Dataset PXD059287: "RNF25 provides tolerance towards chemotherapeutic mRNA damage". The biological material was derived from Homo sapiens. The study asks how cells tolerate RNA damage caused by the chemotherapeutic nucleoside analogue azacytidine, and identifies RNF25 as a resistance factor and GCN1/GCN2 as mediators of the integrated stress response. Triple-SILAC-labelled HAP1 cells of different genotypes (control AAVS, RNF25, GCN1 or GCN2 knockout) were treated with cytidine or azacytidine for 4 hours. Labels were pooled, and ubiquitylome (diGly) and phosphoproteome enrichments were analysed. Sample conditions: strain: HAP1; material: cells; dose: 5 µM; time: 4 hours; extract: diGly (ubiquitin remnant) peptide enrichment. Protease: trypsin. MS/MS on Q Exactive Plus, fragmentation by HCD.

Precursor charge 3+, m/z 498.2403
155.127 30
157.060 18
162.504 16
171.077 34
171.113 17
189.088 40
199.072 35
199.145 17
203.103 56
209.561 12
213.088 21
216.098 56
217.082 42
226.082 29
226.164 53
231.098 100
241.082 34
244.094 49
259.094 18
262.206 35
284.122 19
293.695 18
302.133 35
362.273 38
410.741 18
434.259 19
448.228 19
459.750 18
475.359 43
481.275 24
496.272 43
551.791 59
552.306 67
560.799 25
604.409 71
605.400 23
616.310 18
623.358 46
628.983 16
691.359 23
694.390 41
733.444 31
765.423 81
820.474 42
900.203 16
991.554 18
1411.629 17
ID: NEEEGNSEEIK[Label:13C(6)15N(2)]AK[Label:13C(6)15N(2)]
How sure: almost certain, 99%
Formula: C47[13C]12H97N13[15N]4O27 | Error: -2.2 ppm | Intensity explained: 57% | Backbone bonds with an ion: 10 of 12 | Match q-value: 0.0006 | Precursor neutral mass: 1491.699 Da | Order not shown by the fragments: N1-E2, G5-N6
Identified fragments:
internal EE-CO: 231.098
y(5): 604.409
y(10)-H2O 2+: 551.791
a(2): 216.098
y(2): 226.164
b(2): 244.094
y(4): 475.359
y(9) 2+: 496.272
y(7): 820.474
internal SE: 217.082
internal SE-CO: 189.088
y(3): 362.273
internal SE-H2O: 199.072
internal EE-H2O: 241.082
y(6): 733.444
y(1): 155.127
b(2)-H2O: 226.082
y(10) 2+: 560.799
y(11)-H2O 2+: 616.310
y(7) 2+: 410.741
y(9): 991.554
internal EE: 259.094
y(5)-H2O 2+: 293.695